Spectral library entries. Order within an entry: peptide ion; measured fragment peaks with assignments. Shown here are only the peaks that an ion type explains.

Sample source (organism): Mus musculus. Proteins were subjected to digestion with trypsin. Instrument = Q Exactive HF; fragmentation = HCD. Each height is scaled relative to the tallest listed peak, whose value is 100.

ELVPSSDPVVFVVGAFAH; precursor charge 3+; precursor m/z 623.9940
102.055:8 a1+
110.071:31 H immonium
120.081:100 F immonium
156.077:66 y1+
169.133:8 internal-VP-CO
185.092:5 internal-PS
197.128:24 internal-VP
215.139:43 a2+
219.149:18 internal-VF-CO
225.123:11 b2-H2O+
227.113:23 y2+
243.134:56 b2+
247.144:11 internal-VF
276.134:9 internal-GAF
296.196:9 internal-PVV
342.201:9 b3+
346.209:5 internal-VVF
347.171:8 internal-GAFA
374.181:8 y3+
387.150:46 internal-PSSD
445.217:6 y4+
484.201:5 internal-PSSDP
502.240:29 y5+
583.268:18 internal-PSSDPV
601.308:30 y6+
700.375:10 y7+
847.442:9 y8+
924.466:6 b9+
946.504:6 y9+
1023.523:5 b10+
How sure: high